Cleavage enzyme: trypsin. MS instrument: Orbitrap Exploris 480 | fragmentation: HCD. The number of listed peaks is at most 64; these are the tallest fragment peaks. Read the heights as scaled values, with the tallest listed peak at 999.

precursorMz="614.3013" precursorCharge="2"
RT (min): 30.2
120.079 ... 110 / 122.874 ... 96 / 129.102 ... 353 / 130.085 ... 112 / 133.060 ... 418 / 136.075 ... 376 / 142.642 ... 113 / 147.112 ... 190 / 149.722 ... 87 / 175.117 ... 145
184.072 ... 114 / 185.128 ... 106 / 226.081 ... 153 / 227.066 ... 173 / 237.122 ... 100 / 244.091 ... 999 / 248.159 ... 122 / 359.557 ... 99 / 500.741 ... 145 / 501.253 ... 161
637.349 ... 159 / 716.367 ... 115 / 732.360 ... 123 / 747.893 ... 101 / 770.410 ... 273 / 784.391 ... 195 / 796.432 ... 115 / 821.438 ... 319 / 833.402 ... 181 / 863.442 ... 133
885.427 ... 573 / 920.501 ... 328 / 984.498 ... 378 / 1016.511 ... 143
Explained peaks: 244.091 [b2], 885.427 [y7], 984.498 [y8], 129.102 [y1-18], 920.501 [y8-64], 821.438 [y7-64], 784.391 [y6], 147.112 [y1], 227.066 [b2-17], 637.349 [y5], 226.081 [b2-18], 248.159 [y2], 130.085 [y1-17], 120.079 [immonium F]
Proposed peptide: DQVTM[+15.9949]FELTK
Conf.: 99%
PTMs: oxidation on M5; Precursor mass error: +2.2 ppm; Bonds covered: 6 of 9; Measured neutral mass: 1226.588 Da; Residues the ladder does not order: D1-Q2, F6-L8